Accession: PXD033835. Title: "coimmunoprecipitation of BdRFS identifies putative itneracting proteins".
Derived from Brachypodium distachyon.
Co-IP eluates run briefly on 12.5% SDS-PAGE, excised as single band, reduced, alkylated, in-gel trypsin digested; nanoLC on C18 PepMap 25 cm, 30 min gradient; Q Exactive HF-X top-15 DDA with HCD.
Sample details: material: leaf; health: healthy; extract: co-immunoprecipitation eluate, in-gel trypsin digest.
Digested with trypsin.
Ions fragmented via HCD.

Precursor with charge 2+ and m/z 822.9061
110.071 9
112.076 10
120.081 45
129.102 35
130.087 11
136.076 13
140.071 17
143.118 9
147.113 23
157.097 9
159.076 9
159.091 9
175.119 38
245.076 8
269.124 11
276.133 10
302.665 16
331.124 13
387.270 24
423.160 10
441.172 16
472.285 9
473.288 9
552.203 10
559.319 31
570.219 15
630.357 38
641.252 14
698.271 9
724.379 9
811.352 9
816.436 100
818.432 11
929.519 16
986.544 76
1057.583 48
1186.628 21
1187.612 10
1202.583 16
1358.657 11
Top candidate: AGTGGDEAGIWAGDLVR, 99%
Mods: none
Calculated monoisotopic mass: 1643.7903 Da
Error: +4.4 ppm
Explained intensity: 64%
Bonds covered: 10 of 16
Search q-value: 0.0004
Taxon: Brachypodium distachyon
Observed mass: 1643.798 Da
Order not shown by the fragments: A1-G4, G5-D6, G13-D14, L15-V16
Peak identities:
ion	m/z
int. GT	159.076
imm(W)	159.091
y1	175.119
int. DE	245.076
b4-H2O	269.124
int. TGGD	331.124
y3	387.270
b6-H2O	441.172
y5	559.319
b7-H2O	570.219
y6	630.357
b8-H2O	641.252
b9-H2O	698.271
b10-H2O	811.352
y7	816.436
y8	929.519
y9	986.544
y10	1057.583
y11	1186.628
y13	1358.657